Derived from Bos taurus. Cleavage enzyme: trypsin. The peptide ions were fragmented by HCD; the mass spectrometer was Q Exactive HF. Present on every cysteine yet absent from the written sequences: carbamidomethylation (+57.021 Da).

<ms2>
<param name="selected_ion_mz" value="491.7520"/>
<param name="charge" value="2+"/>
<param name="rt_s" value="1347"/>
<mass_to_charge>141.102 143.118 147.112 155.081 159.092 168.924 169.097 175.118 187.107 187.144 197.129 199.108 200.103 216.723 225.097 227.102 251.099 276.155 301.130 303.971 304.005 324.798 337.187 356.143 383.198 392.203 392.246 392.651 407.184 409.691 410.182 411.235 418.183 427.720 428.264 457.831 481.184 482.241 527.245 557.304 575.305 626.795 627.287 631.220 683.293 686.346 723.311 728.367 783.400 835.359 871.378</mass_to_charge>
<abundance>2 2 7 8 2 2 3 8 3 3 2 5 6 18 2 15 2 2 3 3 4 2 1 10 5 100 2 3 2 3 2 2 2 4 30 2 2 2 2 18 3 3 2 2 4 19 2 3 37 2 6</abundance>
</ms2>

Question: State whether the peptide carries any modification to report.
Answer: No, none.

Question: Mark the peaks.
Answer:
y1 +R 175.118
y4 +PGV 428.264
y5 +E 557.304
y6 +E 686.346
y7 +P 783.400
y7²⁺ 392.203
y8²⁺ +A 427.720
b3 +AGA 200.103
y4-NH3 411.235
y7-H2O²⁺ 383.198
internal AP-CO 141.102
internal PG 155.081
internal AP 169.097
internal PE-CO 199.108
internal PE 227.102
internal PEE 356.143

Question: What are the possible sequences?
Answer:
* AGAPEEPGVR [secure]

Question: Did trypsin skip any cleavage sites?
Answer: Zero.

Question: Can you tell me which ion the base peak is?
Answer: Assignment for m/z 392.203: y7²⁺, i.e. the last 7 residues (PEEPGVR), charge 2+.

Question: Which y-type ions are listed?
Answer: y1, y4, y5, y6, y7 and y8.

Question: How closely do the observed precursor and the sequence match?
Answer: That is an error of +1.5 ppm, since the calculated m/z is 491.7513.